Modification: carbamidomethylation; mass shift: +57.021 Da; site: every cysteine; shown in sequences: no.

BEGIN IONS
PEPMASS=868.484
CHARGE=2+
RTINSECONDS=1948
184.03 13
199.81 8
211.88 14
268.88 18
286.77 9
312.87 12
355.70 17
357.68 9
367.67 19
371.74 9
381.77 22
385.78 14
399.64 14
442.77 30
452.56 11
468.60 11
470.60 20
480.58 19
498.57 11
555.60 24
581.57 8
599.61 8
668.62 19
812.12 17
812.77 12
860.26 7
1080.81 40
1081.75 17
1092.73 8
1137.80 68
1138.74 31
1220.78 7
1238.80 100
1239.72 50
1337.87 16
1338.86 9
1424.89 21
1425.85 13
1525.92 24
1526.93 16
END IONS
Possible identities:
1) LPTSVTGPDTVILSHAK (very strong)
Mods: none
Molecular formula: C77H130N20O25
Calculated mass: 1734.9516 Da
Intensity explained: 69%
Cleavages seen: 9 of 16
Order not shown by the fragments: P8-V11, L13-K17
Explained peaks:
* 1238.80 = y12
* 1137.80 = y11
* 1239.72 = y12 isotope
* 1080.81 = y10
* 1138.74 = y11 isotope
* 555.60 = y5
* 1525.92 = y15
* 1424.89 = y14
* 470.60 = a5
* 480.58 = b5-H2O
* 668.62 = y6
* 812.12 = y16^2
* 1081.75 = y10 isotope
* 1337.87 = y13
* 1526.93 = y15 isotope
* 399.64 = b4
* 1425.85 = y14 isotope
* 498.57 = b5
* 1338.86 = y13 isotope
* 581.57 = b6-H2O
* 599.61 = b6
* 1220.78 = y12-H2O

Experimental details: Conditions of this sample: organism: enrichment culture (Acetobacterium wieringae and Comamonas sp.); material: cells; medium: H2/bicarbonate minimal medium; treatment: isoprene; time: 10 days. The sample was digested using trypsin. Tandem mass spectra were obtained on Orbitrap Fusion Lumos by means of HCD fragmentation. Fragment masses are of low resolution, good to about 0.5 m/z.